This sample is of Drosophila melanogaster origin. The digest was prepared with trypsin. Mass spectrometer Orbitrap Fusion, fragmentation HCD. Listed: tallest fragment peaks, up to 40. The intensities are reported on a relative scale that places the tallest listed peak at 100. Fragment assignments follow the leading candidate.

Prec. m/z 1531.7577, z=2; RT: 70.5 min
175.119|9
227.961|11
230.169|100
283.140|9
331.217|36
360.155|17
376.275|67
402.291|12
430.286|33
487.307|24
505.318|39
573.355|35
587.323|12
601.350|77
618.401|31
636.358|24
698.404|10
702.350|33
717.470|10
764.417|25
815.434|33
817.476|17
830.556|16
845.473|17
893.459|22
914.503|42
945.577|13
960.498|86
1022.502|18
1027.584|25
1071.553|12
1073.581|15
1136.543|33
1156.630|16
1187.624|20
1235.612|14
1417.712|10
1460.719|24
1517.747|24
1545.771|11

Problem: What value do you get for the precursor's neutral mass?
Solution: 3061.501 Da, where the mass equals 2 times (m/z − 1.00728).

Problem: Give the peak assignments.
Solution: y1 (376.275), y2 (505.318), y3 (636.358), y4 (764.417), y5 (893.459), y6 (1022.502), y7 (1136.543), y8 (1235.612), y10 (1460.719), y11 (1517.747), b1 (331.217), b2 (430.286), b3 (487.307), b4 (601.350), b5 (698.404), b6 (845.473), b7 (960.498), b8 (1073.581), b9 (1187.624), b11 (1417.712), b12 (1545.771), a2 (402.291), a4 (573.355), a6 (817.476), int. QGP (283.140), int. PFD (360.155), tag ion (230.169)

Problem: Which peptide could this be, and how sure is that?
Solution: {"[TMT6plex]-TVGNPFDLNTEQGPQVNEEQMEK[TMT6plex]": 0.99}

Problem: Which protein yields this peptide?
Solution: aldehyde dehydrogenase (NAD(+)) (Q4QPQ0), residues 392 to 414; number of other genes with the same peptide: 1.

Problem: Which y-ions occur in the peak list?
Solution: y1, y2, y3, y4, y5, y6, y7, y8, y10 and y11.

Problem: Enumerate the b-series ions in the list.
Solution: b1, b2, b3, b4, b5, b6, b7, b8, b9, b11 and b12.